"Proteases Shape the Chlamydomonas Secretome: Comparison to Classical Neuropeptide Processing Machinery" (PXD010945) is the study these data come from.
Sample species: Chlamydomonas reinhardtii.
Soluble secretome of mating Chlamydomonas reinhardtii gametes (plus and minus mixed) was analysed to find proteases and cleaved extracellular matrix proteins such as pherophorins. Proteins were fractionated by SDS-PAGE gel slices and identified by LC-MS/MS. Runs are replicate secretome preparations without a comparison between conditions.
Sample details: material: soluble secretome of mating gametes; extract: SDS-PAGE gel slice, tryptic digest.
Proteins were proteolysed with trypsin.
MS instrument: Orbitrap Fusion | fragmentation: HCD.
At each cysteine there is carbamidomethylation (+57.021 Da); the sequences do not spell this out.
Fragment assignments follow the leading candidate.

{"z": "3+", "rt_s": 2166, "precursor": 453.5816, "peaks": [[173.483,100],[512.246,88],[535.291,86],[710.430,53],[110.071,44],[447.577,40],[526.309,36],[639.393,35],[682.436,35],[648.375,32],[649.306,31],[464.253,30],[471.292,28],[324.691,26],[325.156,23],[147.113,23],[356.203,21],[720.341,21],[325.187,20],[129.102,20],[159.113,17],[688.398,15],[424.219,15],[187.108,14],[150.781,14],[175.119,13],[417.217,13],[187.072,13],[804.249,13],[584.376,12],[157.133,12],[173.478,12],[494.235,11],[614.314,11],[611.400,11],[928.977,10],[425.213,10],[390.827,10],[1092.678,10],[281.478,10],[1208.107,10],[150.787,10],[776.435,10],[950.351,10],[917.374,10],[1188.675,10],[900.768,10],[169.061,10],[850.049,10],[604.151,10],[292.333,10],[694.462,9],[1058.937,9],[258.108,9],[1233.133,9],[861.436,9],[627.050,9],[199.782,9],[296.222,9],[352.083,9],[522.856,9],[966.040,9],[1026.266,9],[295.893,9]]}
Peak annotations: 175.119: y1 +R, 425.213: y3 +YS, 512.246: y4 +S, 649.306: y5 +H, 325.156: y5^2+, 720.341: y6 +A, 417.217: y7^2+ +L, 356.203: b3 +RAQ, 526.309: b5 +LG, 639.393: b6 +L, 710.430: b7 +A, 494.235: y4-H2O, 611.400: a6, 682.436: a7, 447.577: precursor-H2O^3+, 110.071: Imm-H
Matches:
1. RAQLGLAHSYSR: 99%
Modifications: none
Chemical formula: C58H95N21O17
Calculated mass: 1357.7215 Da
Mass error: +1.1 ppm
Intensity explained: 38%
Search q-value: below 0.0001
Order taken from the database: R1-Q3, L4-G5, Y10-S11
Further peaks fit a co-eluting peptide: EGALAM[Oxidation]AVK, charge 2, m/z 453.24; its peaks: 147.113: y1, 187.072: b2, 258.108: b3, 464.253: y4, 535.291: y5, 648.375: y6, 776.435: y8